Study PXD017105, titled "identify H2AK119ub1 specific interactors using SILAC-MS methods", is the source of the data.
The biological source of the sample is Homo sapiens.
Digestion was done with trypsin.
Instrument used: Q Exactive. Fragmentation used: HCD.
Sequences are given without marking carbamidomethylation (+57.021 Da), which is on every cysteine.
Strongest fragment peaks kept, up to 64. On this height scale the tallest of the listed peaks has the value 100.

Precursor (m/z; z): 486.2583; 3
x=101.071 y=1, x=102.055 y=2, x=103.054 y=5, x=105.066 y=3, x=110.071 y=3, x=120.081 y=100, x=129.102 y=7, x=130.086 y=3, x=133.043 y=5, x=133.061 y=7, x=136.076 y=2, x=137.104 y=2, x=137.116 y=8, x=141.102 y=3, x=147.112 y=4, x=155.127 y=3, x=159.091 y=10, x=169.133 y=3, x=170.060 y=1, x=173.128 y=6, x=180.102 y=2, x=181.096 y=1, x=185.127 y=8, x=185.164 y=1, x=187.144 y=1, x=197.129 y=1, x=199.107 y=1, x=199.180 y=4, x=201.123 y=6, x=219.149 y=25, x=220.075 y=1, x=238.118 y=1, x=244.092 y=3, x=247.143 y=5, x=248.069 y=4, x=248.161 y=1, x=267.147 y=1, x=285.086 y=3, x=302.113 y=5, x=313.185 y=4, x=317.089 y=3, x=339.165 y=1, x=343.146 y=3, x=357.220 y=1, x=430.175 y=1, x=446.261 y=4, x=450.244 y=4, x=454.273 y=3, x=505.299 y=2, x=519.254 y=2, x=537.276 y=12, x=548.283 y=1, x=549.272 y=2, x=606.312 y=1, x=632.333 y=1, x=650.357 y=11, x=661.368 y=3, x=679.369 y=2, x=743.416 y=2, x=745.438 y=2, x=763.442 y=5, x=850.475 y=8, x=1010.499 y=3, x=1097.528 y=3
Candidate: FVLSCSLLSHQR[Label:13C(6)15N(4)]
Assignment confidence: 99%
Alternative assignments: nothing close
Elemental formula: C57[13C]6H103N15[15N]4O18S
Mass error: -0.1 ppm
Cleavages seen: 10 of 11
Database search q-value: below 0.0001
Protein: Zinc finger protein 48 (ZNF48, Q96MX3)
Protein positions: 284-295
Neutral mass: 1455.753 Da
Fragment ions:
x=101.071 y=1 <imm. Q>, x=102.055 y=2 <?>, x=103.054 y=5 <?>, x=105.066 y=3 <?>, x=110.071 y=3 <imm. H>, x=120.081 y=100 <imm. F>, x=129.102 y=7 <?>, x=130.086 y=3 <?>, x=133.043 y=5 <imm. C(cam)>, x=133.061 y=7 <?>, x=136.076 y=2 <?>, x=137.104 y=2 <?>, x=137.116 y=8 <?>, x=141.102 y=3 <?>, x=147.112 y=4 <?>, x=155.127 y=3 <?>, x=159.091 y=10 <?>, x=169.133 y=3 <?>, x=170.060 y=1 <?>, x=173.128 y=6 <internal LS-CO>, x=180.102 y=2 <?>, x=181.096 y=1 <?>, x=185.127 y=8 <y1+>, x=185.164 y=1 <?>, x=187.144 y=1 <?>, x=197.129 y=1 <?>, x=199.107 y=1 <?>, x=199.180 y=4 <?>, x=201.123 y=6 <internal LS>, x=219.149 y=25 <a2+>, x=220.075 y=1 <internal SC-CO>, x=238.118 y=1 <?>, x=244.092 y=3 <?>, x=247.143 y=5 <b2+>, x=248.069 y=4 <internal SC>, x=248.161 y=1 <?>, x=267.147 y=1 <?>, x=285.086 y=3 <?>, x=302.113 y=5 <?>, x=313.185 y=4 <y2+>, x=317.089 y=3 <?>, x=339.165 y=1 <?>, x=343.146 y=3 <?>, x=357.220 y=1 <?>, x=430.175 y=1 <?>, x=446.261 y=4 <?>, x=450.244 y=4 <y3+>, x=454.273 y=3 <?>, x=505.299 y=2 <?>, x=519.254 y=2 <?>, x=537.276 y=12 <y4+>, x=548.283 y=1 <?>, x=549.272 y=2 <y9++>, x=606.312 y=1 <?>, x=632.333 y=1 <?>, x=650.357 y=11 <y5+>, x=661.368 y=3 <?>, x=679.369 y=2 <?>, x=743.416 y=2 <?>, x=745.438 y=2 <y6-H2O+>, x=763.442 y=5 <y6+>, x=850.475 y=8 <y7+>, x=1010.499 y=3 <y8+>, x=1097.528 y=3 <y9+>